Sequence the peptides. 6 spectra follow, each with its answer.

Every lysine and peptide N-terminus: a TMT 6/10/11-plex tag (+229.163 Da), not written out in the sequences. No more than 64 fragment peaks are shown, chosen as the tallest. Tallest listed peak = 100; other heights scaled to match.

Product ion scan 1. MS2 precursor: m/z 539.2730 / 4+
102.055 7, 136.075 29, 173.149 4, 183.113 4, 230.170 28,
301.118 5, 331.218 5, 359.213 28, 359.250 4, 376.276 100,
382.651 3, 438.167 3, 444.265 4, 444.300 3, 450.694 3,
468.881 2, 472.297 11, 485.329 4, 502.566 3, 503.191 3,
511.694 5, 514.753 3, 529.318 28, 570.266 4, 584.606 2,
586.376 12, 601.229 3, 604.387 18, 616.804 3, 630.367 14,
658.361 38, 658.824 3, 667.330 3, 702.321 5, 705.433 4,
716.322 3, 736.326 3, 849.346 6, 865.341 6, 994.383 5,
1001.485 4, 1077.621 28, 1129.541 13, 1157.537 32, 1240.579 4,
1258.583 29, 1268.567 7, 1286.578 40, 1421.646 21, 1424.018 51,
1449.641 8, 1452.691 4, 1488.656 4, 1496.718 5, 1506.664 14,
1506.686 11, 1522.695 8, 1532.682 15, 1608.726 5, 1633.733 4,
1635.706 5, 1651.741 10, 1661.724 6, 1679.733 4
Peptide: ELGEYGLQEYTEVK, carrying a calcium ion in place of two protons (+37.947 Da) at an undetermined site
Match confidence: 0.90
Species: Canis lupus
Peak assignments: 376.28 is y1, 604.39 is y3, 705.43 is y4, 667.33 is y9²⁺, 1496.72 is y10, 359.21 is b1, 472.30 is b2, 529.32 is b3, 658.36 is b4, 1286.58 is b9, 1449.64 is b10, 1679.73 is b12, 359.25 is y1-NH3, 586.38 is y3-H2O, 1608.73 is y11-NH3, 1268.57 is b9-H2O, 1532.68 is b11-H2O, 1661.72 is b12-H2O, 331.22 is a1, 444.30 is a2, 630.37 is a4, 1258.58 is a9, 1421.65 is a10, 1651.74 is a12, 102.06 is E immonium, 136.08 is Y immonium, 230.17 is whole tag

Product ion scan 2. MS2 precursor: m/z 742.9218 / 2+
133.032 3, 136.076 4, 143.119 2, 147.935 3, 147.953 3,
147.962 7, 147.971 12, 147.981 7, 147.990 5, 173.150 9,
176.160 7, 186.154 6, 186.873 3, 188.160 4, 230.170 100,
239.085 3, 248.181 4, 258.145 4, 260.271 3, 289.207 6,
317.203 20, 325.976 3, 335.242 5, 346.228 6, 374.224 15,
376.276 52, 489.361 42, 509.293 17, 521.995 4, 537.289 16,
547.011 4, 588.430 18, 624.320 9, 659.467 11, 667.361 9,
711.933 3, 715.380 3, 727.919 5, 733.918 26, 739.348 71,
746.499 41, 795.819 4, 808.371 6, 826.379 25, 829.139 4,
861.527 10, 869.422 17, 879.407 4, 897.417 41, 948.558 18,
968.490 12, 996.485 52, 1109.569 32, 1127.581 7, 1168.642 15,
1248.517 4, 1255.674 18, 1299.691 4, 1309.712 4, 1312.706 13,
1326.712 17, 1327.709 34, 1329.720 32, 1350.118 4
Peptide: SGYSDSAVLK
Match confidence: 0.99
Elemental formula: C60[13C]8H111N13[15N]2O21
Mass error: +0.2 ppm
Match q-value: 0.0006
Species: Canis lupus
Peak assignments: 376.28 is y1, 489.36 is y2, 588.43 is y3, 659.47 is y4, 746.50 is y5, 861.53 is y6, 948.56 is y7, 1168.64 is y9, 317.20 is b1, 374.22 is b2, 537.29 is b3, 624.32 is b4, 739.35 is b5, 826.38 is b6, 897.42 is b7, 996.49 is b8, 1109.57 is b9, 808.37 is b6-H2O, 879.41 is b7-H2O, 289.21 is a1, 346.23 is a2, 509.29 is a3, 869.42 is a7, 968.49 is a8, 733.92 is precursor-H2O²⁺, 258.15 is int(SAV), 136.08 is Y immonium, 230.17 is whole tag

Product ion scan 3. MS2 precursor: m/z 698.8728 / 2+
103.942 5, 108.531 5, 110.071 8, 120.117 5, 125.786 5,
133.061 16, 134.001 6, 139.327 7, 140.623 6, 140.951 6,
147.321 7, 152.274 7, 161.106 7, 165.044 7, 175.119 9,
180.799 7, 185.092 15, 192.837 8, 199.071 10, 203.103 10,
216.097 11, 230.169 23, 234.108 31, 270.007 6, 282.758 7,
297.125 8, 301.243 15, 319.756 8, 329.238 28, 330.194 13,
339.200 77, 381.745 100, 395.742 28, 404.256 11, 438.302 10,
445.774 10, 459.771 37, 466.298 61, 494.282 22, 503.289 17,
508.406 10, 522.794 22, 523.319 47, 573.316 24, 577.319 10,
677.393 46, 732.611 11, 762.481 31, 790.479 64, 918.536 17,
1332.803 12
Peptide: VHGPGIQSGTTN
Match confidence: 0.99
Elemental formula: C56[13C]4H98N17[15N]O20
Mass error: +0.1 ppm
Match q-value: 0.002
Peak assignments: 133.06 is y1, 234.11 is y2, 329.24 is b1, 466.30 is b2, 523.32 is b3, 677.39 is b5, 790.48 is b6, 395.74 is b6²⁺, 918.54 is b7, 459.77 is b7²⁺, 503.29 is b8²⁺, 216.10 is y2-H2O, 494.28 is b8-H2O²⁺, 522.79 is b9-H2O²⁺, 573.32 is b10-H2O²⁺, 301.24 is a1, 438.30 is a2, 762.48 is a6, 185.09 is int(TT-H2O), 203.10 is int(TT), 110.07 is H immonium, 230.17 is whole tag

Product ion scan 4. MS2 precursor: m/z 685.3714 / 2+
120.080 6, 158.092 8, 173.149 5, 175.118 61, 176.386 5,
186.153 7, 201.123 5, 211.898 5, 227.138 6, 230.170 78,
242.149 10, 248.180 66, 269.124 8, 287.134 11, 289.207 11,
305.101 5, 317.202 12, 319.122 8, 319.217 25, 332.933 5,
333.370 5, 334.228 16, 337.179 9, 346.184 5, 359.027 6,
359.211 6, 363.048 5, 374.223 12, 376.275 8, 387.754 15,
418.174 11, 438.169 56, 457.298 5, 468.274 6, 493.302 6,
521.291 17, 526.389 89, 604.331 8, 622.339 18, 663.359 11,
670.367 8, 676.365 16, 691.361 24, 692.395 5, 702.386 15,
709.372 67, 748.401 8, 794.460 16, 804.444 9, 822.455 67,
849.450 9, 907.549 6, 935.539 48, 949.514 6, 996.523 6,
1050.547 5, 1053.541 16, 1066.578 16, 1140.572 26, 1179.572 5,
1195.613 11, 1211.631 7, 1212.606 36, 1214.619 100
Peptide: SGFTSLLMER
Match confidence: 0.99
Elemental formula: C57[13C]4H101N14[15N]O18S
Mass error: +0.6 ppm
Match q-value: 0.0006
Peak assignments: 175.12 is y1, 748.40 is y6, 849.45 is y7, 996.52 is y8, 1053.54 is y9, 317.20 is b1, 374.22 is b2, 521.29 is b3, 622.34 is b4, 709.37 is b5, 822.46 is b6, 935.54 is b7, 1066.58 is b8, 1195.61 is b9, 158.09 is y1-NH3, 287.13 is y2-NH3, 418.17 is y3-NH3, 604.33 is b4-H2O, 691.36 is b5-H2O, 804.44 is b6-H2O, 289.21 is a1, 493.30 is a3, 794.46 is a6, 907.55 is a7, 676.37 is precursor-H2O²⁺, 201.12 is int(SL), 120.08 is F immonium, 230.17 is whole tag

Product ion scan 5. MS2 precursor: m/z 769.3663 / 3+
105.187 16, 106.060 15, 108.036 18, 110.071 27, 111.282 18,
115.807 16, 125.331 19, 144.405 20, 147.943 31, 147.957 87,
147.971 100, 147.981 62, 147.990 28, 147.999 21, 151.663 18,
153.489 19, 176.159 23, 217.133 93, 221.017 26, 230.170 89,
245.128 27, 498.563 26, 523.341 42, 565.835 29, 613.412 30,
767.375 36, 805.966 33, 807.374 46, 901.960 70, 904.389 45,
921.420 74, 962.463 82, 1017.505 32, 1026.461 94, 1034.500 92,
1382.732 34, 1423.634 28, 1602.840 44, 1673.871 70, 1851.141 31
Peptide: TM[+15.9949]TTSGSDPFLNSGTYHSR via the M+2 peak
Match confidence: 0.90
Elemental formula: C94[13C]4H151N26[15N]O35S
Species: Canis lupus
Peak assignments: 807.37 is y7, 921.42 is y8, 1034.50 is y9, 767.38 is b5, 1026.46 is b8, 245.13 is y2-NH3, 904.39 is y8-NH3, 962.46 is b8-CH4SO, 110.07 is H immonium, 230.17 is whole tag

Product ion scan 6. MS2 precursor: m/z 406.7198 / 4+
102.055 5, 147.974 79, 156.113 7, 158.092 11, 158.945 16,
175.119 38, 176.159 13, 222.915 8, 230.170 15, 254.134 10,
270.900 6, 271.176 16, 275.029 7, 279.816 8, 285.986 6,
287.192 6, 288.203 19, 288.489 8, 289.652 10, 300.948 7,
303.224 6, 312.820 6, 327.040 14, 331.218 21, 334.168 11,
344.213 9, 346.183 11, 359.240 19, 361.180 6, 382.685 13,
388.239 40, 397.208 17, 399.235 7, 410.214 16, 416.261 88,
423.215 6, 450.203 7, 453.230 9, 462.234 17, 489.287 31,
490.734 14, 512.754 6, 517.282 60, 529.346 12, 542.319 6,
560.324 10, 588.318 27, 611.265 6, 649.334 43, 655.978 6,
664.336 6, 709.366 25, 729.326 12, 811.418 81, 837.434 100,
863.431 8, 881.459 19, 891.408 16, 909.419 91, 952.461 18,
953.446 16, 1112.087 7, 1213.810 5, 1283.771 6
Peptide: TGEAIVDAALGALR, carrying a calcium ion in place of two protons (+37.947 Da) at an undetermined site
Match confidence: 0.90
Peak assignments: 175.12 is y1, 288.20 is y2, 359.24 is y3, 416.26 is y4, 529.35 is y5, 462.23 is y9²⁺, 331.22 is b1, 388.24 is b2, 517.28 is b3, 588.32 is b4, 953.45 is b7, 158.09 is y1-NH3, 271.18 is y2-NH3, 399.24 is y4-NH3, 453.23 is y9-H2O²⁺, 303.22 is a1, 489.29 is a3, 560.32 is a4, 102.06 is E immonium, 230.17 is whole tag

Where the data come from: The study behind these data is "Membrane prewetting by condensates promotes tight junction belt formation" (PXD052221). The sample comes from Canis lupus familiaris. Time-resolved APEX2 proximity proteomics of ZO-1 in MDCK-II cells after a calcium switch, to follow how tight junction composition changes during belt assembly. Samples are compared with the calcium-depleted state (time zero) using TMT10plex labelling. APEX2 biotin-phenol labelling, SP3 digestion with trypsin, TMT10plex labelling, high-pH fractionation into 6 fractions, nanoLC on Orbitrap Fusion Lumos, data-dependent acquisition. Proteolytic enzyme: trypsin. Note that the instrument was Orbitrap Fusion Lumos.